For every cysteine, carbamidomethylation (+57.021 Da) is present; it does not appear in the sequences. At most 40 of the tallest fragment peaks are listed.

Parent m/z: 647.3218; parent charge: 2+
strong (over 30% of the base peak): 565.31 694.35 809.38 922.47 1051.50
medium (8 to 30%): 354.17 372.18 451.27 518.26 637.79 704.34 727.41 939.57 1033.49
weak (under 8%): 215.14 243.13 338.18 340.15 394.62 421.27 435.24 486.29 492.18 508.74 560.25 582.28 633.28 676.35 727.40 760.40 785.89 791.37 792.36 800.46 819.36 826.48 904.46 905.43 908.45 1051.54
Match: ELELDENLYR
Confidence: confident
Theoretical neutral mass: 1292.6248 Da; Precursor error: +3.2 ppm; Explained intensity: 71%; Bond coverage: 7 of 9; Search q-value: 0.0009; Neutral mass: 1292.629 Da; Order not fixed by the main ion series: E1-L2, Y9-R10
Peak identities:
338.18	y2
451.27	y3
565.31	y4
694.35	y5
809.38	y6
922.47	y7
1051.50	y8
243.13	b2
676.35	y5-H2O
791.37	y6-H2O
792.36	y6-NH3
904.46	y7-H2O
905.43	y7-NH3
1033.49	y8-H2O
354.17	b3-H2O
582.28	b5-H2O
215.14	a2

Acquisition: The biological material was derived from Adineta vaga. Conditions of this sample: material: whole animal soluble protein extract. Proteins were digested with trypsin. Note that the instrument was timsTOF Pro.